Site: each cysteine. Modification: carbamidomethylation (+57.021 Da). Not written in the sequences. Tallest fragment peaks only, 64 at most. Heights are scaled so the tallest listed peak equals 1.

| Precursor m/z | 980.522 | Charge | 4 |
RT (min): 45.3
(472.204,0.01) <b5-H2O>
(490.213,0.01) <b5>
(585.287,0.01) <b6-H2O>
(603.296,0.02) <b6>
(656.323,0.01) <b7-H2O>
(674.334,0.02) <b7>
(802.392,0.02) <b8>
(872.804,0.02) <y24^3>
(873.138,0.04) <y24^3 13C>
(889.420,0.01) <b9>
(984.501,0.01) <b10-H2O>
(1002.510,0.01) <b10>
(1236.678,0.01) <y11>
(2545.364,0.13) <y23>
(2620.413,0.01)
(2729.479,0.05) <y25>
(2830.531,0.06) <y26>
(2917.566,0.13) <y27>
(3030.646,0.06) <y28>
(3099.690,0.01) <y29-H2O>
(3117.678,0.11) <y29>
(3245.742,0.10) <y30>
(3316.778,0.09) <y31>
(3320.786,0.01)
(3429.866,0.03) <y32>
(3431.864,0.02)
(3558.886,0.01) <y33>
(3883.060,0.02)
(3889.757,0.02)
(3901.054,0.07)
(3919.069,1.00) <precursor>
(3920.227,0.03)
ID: TGTTELAQSLSTLAPSINFPRPAITDGTDHIRPATLR
Est. probability: 90%
Bond coverage: 12 of 36
Protein: TonB-dependent outer membrane receptor (CCNA_01738, A0A0H3C848)
Taxon: Caulobacter vibrioides
Neutral mass: 3918.059 Da
Residues the ladder does not order: T1-T4, P15-D26, G27-R37

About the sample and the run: Sample organism: Caulobacter vibrioides NA1000. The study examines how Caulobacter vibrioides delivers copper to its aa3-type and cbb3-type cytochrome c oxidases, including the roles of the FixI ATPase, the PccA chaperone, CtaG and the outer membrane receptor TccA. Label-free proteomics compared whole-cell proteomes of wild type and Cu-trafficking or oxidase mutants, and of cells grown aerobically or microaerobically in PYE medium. Experimental condition: strain: NA1000; material: whole cells. Protease: trypsin. Mass spectrometer: timsTOF Pro.